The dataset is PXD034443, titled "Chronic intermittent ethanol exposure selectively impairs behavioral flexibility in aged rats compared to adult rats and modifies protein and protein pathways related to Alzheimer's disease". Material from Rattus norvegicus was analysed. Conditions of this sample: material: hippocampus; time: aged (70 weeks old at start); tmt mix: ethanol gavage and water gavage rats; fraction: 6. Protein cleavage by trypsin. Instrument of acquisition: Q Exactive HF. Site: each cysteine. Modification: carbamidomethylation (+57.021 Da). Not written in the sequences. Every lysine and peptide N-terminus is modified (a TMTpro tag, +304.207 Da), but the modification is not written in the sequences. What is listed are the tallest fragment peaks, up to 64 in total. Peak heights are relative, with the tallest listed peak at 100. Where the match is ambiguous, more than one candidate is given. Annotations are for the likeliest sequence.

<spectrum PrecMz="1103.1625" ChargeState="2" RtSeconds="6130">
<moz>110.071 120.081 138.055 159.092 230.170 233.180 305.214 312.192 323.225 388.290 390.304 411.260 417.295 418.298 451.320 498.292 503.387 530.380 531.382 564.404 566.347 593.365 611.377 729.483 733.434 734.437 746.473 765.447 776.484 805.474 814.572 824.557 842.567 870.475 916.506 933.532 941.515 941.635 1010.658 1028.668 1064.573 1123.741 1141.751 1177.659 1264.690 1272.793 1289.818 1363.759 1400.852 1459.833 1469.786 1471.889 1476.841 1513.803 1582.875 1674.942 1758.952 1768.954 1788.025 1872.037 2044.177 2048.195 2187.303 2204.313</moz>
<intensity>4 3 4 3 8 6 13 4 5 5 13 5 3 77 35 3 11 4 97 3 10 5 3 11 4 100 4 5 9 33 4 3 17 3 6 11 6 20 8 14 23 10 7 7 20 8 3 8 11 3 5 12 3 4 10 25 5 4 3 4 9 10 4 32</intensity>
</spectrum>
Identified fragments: 451.320: y1 +K, 566.347: y2 +D, 734.437: y4 +PA, 805.474: y5 +A, 933.532: y6 +Q, 1064.573: y7 +M, 1177.659: y8 +I, 1264.690: y9 +S, 1363.759: y10 +V, 1476.841: y11 +L, 1674.942: y13 +PT, 1788.025: y14 +I, 418.298: b1 +L, 531.382: b2 +I, 729.483: b4 +PT, 842.567: b5 +L, 941.635: b6 +V, 1028.668: b7 +S, 1141.751: b8 +I, 1272.793: b9 +M, 1400.852: b10 +Q, 1471.889: b11 +A, 916.506: y6-NH3, 824.557: b5-H2O, 1010.658: b7-H2O, 1123.741: b8-H2O, 390.304: a1, 503.387: a2, 814.572: a5, 312.192: internal IPT, 411.260: internal PTLV, 498.292: internal PTLVS, 611.377: internal PTLVSI, 305.214: tag ion
Top candidate: LIPTLVSIMQAPADK, secure
Chemical formula: C88[13C]14H175N19[15N]4O27S; Calculated mass: 2204.3100 Da; Precursor mass error: +0.2 ppm; Matched intensity: 78%; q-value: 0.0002; Taxon: Rattus norvegicus; Neutral mass: 2204.310 Da